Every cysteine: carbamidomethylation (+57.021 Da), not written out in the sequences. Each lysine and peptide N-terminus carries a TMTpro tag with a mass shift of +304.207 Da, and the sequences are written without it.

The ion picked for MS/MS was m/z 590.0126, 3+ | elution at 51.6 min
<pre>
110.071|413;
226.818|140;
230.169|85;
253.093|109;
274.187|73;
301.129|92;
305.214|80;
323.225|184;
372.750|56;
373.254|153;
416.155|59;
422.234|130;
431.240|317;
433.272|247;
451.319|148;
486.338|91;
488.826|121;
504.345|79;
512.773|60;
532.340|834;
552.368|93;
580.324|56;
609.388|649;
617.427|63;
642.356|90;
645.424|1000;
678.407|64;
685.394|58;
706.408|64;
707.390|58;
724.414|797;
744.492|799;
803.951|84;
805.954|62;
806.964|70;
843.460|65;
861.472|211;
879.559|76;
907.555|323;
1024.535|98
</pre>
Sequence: GAVIVYHN[+0.9840]GTK
Match probability: 99%
Modifications: deamidation on N8
Error: -0.9 ppm
Protein match: Peptidase C39-like domain-containing protein (Bd1053, Q6MP16)
Neutral mass: 1767.016 Da
Ion assignments:
  110.071 Imm-H
  253.093 internal-HN[+0.9840]
  301.129 internal-YH
  305.214 cleaved tag
  416.155 internal-YHN[+0.9840]
  422.234 y_5-H2O^2
  431.240 y_5^2
  433.272 b_2
  451.319 y_1
  504.345 a_3
  512.773 y_6^2
  532.340 b_3
  552.368 y_2
  580.324 b_8^2
  609.388 y_3
  617.427 a_4
  645.424 b_4
  706.408 y_4-H2O
  707.390 y_4-NH3
  724.414 y_4
  744.492 b_5
  843.460 y_5-H2O
  861.472 y_5
  879.559 a_6
  907.555 b_6
  1024.535 y_6

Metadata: Enzymatic digestion was performed using trypsin. These spectra were measured on Orbitrap Fusion Lumos.